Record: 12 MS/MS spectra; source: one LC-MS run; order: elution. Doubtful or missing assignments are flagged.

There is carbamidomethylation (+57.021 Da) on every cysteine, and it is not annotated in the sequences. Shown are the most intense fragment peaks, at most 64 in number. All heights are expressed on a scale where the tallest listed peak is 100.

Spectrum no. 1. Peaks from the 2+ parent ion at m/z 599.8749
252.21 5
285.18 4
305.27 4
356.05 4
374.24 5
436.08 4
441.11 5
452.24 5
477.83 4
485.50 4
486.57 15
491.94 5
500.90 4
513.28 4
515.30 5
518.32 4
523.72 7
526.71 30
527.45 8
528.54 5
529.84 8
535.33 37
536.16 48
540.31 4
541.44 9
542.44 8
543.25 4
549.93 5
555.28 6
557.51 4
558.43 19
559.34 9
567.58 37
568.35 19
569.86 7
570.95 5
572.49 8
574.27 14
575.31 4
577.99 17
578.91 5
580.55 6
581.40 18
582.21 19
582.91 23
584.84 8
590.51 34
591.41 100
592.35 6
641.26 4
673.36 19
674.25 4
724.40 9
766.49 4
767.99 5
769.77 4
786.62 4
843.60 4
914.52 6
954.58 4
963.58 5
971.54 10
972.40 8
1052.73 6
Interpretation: KVGQLVAERAK
P(correct): 95%
Mods: none; Bond coverage: 6 of 10; Precursor neutral mass: 1197.735 Da; Order not shown by the fragments: Q4-L5, A7-E8, R9-K11
Annotation: 374.24 = y3, 574.27 = y5, 673.36 = y6, 914.52 = y8, 971.54 = y9, 486.57 = y9^2, 536.16 = y10^2, 285.18 = b3, 954.58 = y9-17, 963.58 = b9-18, 526.71 = b10^2 or y10-18^2, 590.51 = parent-18^2, 575.31 = y5 isotope, 674.25 = y6 isotope

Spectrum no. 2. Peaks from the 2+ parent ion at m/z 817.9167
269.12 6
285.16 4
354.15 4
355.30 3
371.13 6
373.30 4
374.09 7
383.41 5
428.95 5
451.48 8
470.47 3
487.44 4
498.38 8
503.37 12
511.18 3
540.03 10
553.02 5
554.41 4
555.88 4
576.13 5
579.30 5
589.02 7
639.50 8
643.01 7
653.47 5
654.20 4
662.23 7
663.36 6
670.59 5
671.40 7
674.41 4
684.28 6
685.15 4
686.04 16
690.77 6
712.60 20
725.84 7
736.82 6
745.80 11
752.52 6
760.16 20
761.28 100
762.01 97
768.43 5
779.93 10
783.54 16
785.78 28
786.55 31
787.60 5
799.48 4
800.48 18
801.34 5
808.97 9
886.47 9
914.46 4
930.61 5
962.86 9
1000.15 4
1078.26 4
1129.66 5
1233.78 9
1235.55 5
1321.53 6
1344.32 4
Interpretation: unknown
Precursor neutral mass: 1633.819 Da

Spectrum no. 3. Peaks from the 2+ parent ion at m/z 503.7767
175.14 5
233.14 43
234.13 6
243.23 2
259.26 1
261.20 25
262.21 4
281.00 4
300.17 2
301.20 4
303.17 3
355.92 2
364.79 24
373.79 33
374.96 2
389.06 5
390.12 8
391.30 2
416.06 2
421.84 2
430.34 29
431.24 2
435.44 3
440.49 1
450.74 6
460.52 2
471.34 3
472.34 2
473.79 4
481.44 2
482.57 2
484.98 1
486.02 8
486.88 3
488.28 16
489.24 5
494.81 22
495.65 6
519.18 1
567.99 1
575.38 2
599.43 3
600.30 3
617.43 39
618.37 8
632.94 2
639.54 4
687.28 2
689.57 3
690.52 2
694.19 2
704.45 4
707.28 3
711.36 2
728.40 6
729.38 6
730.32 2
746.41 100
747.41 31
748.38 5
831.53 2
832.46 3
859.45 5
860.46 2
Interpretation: FLEENAKR
P(correct): 95%
Mods: none; Bond coverage: 6 of 7; Precursor neutral mass: 1005.539 Da; Order not shown by the fragments: N5-A6
Annotation: 175.14 = y1, 303.17 = y2, 488.28 = y4, 617.43 = y5, 746.41 = y6, 373.79 = y6^2, 859.45 = y7, 430.34 = y7^2, 261.20 = b2, 390.12 = b3, 704.45 = b6, 832.46 = b7, 471.34 = y4-17, 599.43 = y5-18, 600.30 = y5-17, 728.40 = y6-18, 729.38 = y6-17, 364.79 = y6-18^2, 687.28 = b6-17, 233.14 = a2, 494.81 = parent-18^2, 391.30 = b3 isotope, 489.24 = y4 isotope, 618.37 = y5 isotope, 730.32 = y6-17 isotope, 747.41 = y6 isotope, 860.46 = y7 isotope

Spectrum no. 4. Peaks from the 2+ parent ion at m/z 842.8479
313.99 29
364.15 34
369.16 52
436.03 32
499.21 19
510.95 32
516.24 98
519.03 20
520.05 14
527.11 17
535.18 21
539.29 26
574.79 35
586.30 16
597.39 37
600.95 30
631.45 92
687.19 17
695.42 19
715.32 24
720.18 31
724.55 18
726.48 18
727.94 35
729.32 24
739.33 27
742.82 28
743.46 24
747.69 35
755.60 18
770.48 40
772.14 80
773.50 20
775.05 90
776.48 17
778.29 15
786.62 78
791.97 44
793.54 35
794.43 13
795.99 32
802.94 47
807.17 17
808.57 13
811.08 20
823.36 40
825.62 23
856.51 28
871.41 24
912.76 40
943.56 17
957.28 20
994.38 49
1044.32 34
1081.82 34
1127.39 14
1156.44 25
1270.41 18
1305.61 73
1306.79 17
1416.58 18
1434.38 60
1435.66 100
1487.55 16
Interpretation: IHETCTSGCEYRGD
P(correct): 90%
Mods: only the fixed ones; Bond coverage: 6 of 13; Precursor neutral mass: 1683.681 Da; Order not shown by the fragments: T4-C5, T6-S7, G8-G13
Annotation: 856.51 = y7, 1044.32 = y9, 1305.61 = y11, 1434.38 = y12, 786.62 = y13^2, 776.48 = b13^2, 1306.79 = y11 isotope

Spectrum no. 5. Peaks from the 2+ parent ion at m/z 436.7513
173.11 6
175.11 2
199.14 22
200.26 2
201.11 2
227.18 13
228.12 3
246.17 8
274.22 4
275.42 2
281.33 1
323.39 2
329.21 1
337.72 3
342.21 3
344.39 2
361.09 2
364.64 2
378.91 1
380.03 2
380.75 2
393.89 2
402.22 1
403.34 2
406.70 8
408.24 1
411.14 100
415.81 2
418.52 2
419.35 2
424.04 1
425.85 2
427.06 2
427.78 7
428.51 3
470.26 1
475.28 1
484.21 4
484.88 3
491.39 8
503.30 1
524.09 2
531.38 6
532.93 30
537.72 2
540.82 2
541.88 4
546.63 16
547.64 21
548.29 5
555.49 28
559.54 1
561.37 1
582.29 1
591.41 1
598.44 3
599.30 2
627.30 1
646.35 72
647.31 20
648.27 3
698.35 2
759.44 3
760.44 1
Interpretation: LIDQEVR
P(correct): 90%
Mods: none; Bond coverage: 5 of 6; Precursor neutral mass: 871.488 Da; Order not shown by the fragments: V6-R7
Annotation: 274.22 = y2, 403.34 = y3, 531.38 = y4, 646.35 = y5, 759.44 = y6, 227.18 = b2, 342.21 = b3, 599.30 = b5, 199.14 = a2, 427.78 = parent-18^2, 647.31 = y5 isotope, 760.44 = y6 isotope

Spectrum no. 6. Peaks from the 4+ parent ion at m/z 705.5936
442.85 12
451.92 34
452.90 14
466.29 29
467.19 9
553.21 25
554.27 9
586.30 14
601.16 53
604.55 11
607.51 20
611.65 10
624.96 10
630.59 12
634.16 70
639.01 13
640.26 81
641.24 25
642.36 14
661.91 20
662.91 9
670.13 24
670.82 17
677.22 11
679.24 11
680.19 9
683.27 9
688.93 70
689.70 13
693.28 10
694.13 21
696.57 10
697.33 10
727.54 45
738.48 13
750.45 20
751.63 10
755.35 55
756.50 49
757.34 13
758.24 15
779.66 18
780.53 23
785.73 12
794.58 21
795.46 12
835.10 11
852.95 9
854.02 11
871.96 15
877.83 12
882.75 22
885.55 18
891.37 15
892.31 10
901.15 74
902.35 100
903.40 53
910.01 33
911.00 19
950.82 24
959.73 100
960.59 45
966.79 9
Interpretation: EDHVRTHYHGTLIDGSVFDSSYQR
P(correct): 90%
Mods: none; Bond coverage: 8 of 23; Precursor neutral mass: 2818.345 Da; Order not shown by the fragments: E1-Y8, H9-G10, T11-S16, Y22-R24
Annotation: 466.29 = y3, 553.21 = y4, 640.26 = y5, 755.35 = y6, 902.35 = y7, 794.58 = y14^2, 891.37 = y16^2, 910.01 = b16^2, 959.73 = b17^2, 727.54 = b19^3, 780.53 = b13^2 or y20^3, 467.19 = y3 isotope, 554.27 = y4 isotope, 641.24 = y5 isotope, 903.40 = y7 isotope

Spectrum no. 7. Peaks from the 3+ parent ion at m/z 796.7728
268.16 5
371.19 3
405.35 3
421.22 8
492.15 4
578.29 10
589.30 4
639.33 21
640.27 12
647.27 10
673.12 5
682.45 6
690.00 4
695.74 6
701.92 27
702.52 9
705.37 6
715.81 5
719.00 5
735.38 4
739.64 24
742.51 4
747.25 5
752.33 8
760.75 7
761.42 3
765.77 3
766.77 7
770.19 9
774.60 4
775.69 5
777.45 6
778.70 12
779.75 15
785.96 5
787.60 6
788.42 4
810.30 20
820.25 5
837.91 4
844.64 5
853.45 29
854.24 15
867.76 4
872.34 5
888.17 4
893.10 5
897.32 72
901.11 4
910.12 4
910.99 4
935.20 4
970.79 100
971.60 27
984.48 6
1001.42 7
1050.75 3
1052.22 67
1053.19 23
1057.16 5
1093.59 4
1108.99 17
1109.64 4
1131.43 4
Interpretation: ATIYFSSPLMPHNKKVEAVAGK
P(correct): 99%
Mods: none; Bond coverage: 8 of 21; Precursor neutral mass: 2387.297 Da; Order not shown by the fragments: A1-T2, L9-M10, P11-K22
Annotation: 639.33 = y12^2, 761.42 = y14^2, 810.30 = y15^2, 853.45 = y16^2, 897.32 = y17^2, 970.79 = y18^2, 1052.22 = y19^2, 701.92 = y19^3, 1108.99 = y20^2, 739.64 = y20^3, 770.19 = b7, 268.16 = b3-18, 578.29 = b5-18, 421.22 = a4 or y12-17^3

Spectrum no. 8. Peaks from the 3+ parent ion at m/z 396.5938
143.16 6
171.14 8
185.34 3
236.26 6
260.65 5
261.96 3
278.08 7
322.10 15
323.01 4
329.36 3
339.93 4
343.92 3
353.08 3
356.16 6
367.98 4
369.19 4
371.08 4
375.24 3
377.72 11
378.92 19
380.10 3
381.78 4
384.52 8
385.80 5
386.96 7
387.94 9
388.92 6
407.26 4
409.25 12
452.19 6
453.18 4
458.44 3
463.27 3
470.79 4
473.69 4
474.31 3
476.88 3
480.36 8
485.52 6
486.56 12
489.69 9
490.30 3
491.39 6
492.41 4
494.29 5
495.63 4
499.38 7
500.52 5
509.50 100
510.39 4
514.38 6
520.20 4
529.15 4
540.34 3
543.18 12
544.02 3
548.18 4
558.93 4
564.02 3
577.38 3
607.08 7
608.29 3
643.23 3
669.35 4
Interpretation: AVLKQAGLLFK
P(correct): 80%
Precursor neutral mass: 1186.760 Da
Annotation: 407.26 = y3, 577.38 = y5, 509.50 = y9^2, 171.14 = b2, 540.34 = b5

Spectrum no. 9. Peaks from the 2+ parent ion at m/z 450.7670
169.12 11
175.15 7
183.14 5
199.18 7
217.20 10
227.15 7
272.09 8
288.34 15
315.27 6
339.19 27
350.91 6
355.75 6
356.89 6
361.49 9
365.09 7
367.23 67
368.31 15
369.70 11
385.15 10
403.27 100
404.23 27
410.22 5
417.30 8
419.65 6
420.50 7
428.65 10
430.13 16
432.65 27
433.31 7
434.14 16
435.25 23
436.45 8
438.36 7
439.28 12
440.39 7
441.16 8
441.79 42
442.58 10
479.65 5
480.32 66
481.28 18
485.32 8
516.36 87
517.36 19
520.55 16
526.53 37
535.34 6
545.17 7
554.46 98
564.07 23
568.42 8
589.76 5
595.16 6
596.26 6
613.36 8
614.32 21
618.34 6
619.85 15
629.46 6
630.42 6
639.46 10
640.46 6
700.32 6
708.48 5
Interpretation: EAALIDIR
P(correct): 95%
Mods: none; Bond coverage: 6 of 7; Precursor neutral mass: 899.519 Da; Order not shown by the fragments: E1-A2
Annotation: 175.15 = y1, 288.34 = y2, 403.27 = y3, 516.36 = y4, 629.46 = y5, 700.32 = y6, 272.09 = b3, 385.15 = b4, 613.36 = b6, 183.14 = b2-18, 367.23 = b4-18, 480.32 = b5-18, 708.48 = b7-18, 441.79 = parent-18^2, 368.31 = b4-18 isotope, 404.23 = y3 isotope, 481.28 = b5-18 isotope, 517.36 = y4 isotope

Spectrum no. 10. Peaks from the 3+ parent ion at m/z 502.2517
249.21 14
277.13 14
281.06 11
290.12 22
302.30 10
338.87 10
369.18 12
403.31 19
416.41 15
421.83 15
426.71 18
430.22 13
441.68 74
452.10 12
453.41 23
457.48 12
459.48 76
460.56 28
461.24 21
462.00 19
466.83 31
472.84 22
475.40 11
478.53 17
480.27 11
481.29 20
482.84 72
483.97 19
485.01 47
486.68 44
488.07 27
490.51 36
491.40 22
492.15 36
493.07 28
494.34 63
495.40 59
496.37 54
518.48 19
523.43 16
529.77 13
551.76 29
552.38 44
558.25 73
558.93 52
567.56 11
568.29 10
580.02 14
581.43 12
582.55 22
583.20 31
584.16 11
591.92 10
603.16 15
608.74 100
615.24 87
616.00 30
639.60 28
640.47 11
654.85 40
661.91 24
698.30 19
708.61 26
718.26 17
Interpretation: CEIISALDSFHGR
P(correct): 80%
Precursor neutral mass: 1503.733 Da
Annotation: 369.18 = y3, 718.26 = y6, 416.41 = y7^2, 551.76 = y10^2, 608.74 = y11^2, 290.12 = b2, 403.31 = b3, 603.16 = y5 or b5

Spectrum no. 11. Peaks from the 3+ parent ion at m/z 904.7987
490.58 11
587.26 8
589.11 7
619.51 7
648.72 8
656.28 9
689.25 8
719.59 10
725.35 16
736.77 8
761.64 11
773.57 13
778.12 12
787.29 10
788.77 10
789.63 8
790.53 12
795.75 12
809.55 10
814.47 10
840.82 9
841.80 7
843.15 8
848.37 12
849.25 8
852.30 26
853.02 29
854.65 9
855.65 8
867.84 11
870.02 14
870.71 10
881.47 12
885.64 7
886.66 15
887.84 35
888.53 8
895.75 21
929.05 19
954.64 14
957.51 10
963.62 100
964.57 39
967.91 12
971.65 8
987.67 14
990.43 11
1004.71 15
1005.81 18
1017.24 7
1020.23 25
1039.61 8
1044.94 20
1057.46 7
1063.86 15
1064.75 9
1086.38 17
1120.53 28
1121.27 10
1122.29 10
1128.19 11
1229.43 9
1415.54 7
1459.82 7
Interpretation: unidentified
Precursor neutral mass: 2711.374 Da

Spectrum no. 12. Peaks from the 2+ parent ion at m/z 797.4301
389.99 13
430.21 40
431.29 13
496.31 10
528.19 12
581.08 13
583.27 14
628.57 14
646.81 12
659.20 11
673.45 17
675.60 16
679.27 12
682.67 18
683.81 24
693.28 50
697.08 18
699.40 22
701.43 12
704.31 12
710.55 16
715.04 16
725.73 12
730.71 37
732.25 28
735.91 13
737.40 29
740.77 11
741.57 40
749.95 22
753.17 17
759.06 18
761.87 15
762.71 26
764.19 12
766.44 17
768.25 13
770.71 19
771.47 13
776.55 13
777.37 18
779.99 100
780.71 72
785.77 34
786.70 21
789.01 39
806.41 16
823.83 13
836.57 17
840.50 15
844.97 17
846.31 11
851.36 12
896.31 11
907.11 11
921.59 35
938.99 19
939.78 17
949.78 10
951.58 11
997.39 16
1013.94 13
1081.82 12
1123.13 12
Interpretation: no reliable match
Precursor neutral mass: 1592.846 Da

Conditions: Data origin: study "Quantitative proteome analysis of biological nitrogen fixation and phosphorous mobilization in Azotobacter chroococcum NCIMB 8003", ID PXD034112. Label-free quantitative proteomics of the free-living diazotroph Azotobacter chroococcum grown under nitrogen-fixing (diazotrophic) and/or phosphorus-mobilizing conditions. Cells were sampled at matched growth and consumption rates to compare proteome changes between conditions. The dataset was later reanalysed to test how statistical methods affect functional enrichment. Conditions of this sample: organism: Azotobacter chroococcum; strain: NCIMB 8003; material: cells. Digestion of the proteins employed trypsin. Instrument = Orbitrap Fusion; fragmentation = CID. Fragments were measured at unit resolution, so match them within 0.5 m/z.